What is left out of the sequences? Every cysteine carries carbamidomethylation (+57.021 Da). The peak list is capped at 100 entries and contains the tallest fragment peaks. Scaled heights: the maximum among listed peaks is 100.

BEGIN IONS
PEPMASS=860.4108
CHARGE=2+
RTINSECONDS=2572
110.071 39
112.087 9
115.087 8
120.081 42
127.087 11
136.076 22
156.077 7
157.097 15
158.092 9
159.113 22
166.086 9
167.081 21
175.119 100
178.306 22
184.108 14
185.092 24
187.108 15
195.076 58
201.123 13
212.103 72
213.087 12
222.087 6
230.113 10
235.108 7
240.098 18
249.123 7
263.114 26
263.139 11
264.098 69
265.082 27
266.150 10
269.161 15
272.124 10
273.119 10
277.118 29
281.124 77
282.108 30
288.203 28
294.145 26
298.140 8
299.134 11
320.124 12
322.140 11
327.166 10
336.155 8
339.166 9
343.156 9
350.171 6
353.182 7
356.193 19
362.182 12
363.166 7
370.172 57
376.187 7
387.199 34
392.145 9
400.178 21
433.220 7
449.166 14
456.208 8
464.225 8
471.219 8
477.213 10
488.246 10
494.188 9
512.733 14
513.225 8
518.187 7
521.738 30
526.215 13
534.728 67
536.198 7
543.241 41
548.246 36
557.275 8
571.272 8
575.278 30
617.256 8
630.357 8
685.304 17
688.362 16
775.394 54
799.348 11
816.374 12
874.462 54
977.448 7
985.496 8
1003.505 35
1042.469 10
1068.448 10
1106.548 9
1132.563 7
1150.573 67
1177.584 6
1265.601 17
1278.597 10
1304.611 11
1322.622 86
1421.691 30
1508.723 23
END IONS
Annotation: 175.119 y1 +R | 387.199 y3 +PD | 488.246 y4 +T | 575.278 y5 +S | 688.362 y6 +I | 775.394 y7 +S | 874.462 y8 +V | 1003.505 y9 +E | 1150.573 y10 +F | 1265.601 y11 +D | 1322.622 y12 +G | 1421.691 y13 +V | 1508.723 y14 +S | 212.103 b2 +NP | 299.134 b3 +S | 158.092 y1-NH3 | 273.119 y2-NH3 | 370.172 y3-NH3 | 471.219 y4-NH3 | 985.496 y9-H2O | 1132.563 y10-H2O | 1304.611 y12-H2O | 195.076 b2-NH3 | 281.124 b3-H2O | 282.108 b3-NH3 | 184.108 a2 | 157.097 VG internal | 159.113 SV-CO internal | 167.081 PS-H2O internal | 185.092 PS internal | 187.108 SV internal | 201.123 SI internal | 213.087 PD internal | 249.123 FE-CO internal | 272.124 VGD internal | 277.118 FE internal | 320.124 GDF internal | 376.187 FEV internal | 392.145 DFE internal | 449.166 GDFE internal | 456.208 PSVGD internal | 112.087 immonium R-NH3 | 120.081 immonium F
Suggested sequence: NPSVGDFEVSISTPDR (prob. 99%)
Formula: C73H114N20O28
Precursor error: -2.4 ppm
Intensity explained: 58%
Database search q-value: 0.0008
Precursor neutral mass: 1718.807 Da
Order not shown by the fragments: N1-P2, P14-D15

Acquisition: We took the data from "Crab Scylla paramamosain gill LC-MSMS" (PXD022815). The origin of the sample is Scylla paramamosain. Proteins were digested with trypsin. Which instrument and fragmentation? Orbitrap Fusion Lumos and HCD.